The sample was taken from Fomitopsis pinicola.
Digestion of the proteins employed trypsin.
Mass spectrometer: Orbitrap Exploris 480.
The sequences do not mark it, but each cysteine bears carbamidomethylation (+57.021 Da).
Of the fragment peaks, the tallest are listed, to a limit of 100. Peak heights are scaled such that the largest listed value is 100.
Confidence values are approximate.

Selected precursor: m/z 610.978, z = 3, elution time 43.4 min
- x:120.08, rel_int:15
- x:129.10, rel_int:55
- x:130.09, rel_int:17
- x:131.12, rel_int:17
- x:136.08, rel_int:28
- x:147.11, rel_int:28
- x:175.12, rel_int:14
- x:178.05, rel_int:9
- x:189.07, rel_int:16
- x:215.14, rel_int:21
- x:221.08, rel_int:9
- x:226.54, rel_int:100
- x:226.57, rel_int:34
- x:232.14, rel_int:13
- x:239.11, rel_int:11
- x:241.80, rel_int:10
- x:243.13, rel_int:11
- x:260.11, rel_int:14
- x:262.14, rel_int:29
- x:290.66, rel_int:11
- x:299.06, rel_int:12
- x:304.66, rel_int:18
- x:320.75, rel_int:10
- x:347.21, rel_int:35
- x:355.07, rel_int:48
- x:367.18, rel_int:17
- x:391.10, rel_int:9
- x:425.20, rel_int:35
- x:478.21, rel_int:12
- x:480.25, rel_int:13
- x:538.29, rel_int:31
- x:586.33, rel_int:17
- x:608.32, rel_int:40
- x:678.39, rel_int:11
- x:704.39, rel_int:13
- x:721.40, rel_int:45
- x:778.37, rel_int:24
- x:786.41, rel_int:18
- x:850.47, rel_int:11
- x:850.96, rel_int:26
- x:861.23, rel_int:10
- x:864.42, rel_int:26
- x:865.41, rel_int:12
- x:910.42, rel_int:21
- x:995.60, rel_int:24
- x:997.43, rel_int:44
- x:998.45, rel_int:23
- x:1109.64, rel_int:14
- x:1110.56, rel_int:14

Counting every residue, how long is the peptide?
The peptide is 15 residues long.

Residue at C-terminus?
K = lysine.

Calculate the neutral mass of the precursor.
Take the m/z, subtract 1.00728, multiply what remains by 3, and you get 1829.912 Da.

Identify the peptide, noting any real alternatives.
{"LQTHQILSDQELYDK": "very strong"}

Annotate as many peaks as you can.
* 129.10 = y1-H2O
* 130.09 = y1-NH3
* 136.08 = immonium Y
* 147.11 = y1
* 262.14 = y2
* 304.66 = b5^2
* 367.18 = internal QTH
* 425.20 = y3
* 480.25 = b4
* 538.29 = y4
* 608.32 = b5
* 704.39 = b6-NH3
* 721.40 = b6
* 778.37 = y6-NH3
* 910.42 = y7
* 997.43 = y8

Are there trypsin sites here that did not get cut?
Zero missed sites.

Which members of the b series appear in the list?
b4, b5 and b6.